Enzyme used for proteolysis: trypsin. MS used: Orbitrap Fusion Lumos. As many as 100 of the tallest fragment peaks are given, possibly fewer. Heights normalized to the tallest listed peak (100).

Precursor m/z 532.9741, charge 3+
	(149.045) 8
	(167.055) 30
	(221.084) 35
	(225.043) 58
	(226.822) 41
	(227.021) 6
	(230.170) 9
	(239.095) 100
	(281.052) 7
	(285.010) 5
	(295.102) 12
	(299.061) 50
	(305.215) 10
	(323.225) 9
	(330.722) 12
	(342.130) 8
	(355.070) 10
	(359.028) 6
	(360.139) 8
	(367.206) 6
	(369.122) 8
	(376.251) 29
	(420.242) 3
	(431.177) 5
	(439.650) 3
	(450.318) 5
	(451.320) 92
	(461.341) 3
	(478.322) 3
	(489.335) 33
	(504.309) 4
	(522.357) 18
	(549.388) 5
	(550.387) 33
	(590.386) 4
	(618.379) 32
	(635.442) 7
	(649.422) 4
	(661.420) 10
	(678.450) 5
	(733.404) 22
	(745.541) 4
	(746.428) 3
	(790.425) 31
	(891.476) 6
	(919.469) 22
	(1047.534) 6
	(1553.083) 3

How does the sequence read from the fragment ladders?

With a charge of 3+, the precursor at m/z 532.9741 amounts to 1595.900 Da as a neutral molecule.

The y ions, taken from the C-terminus, build up from water plus a proton (19.018):
y1 451.320: +432.302 = K(+304.21)
y2 550.387: +99.067 = V
y3 678.450: +128.063 = Q
Whole peptide (MH+) minus the last y ion: 918.46 = a stretch of undetermined residues

For the b series, read from the N-terminus and start from a proton (1.007):
b1 376.251: +375.244 = A with the terminal +304.21
b2 489.335: +113.084 = L/I
b3 618.379: +129.044 = E
b4 733.404: +115.025 = perhaps D
b5 790.425: +57.021 = G
b6 919.469: +129.044 = E
b7 1047.534: +128.065 = Q
Mass difference, last b ion to MH+ minus H2O: 531.36 = possibly K(+304.21) + V

Combined: [+304.2071]-ALE<115.025>GEQVK[+304.2071]. These steps give only the mass of each gap. L = Leu or Ile.

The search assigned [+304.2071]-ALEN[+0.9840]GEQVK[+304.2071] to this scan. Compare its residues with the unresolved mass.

115.025: N[+0.9840], 115.027 by calculation
Peptide mass: 1595.902 Da (calculated).

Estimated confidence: 0.99
Fragment annotation:
ion	m/z
whole tag	305.215
b1	376.251
y1	451.320
a2	461.341
b2	489.335
y2	550.387
a3	590.386
b3	618.379
y3-NH3	661.420
y3	678.450
b4	733.404
b5	790.425
a6	891.476
b6	919.469
b7	1047.534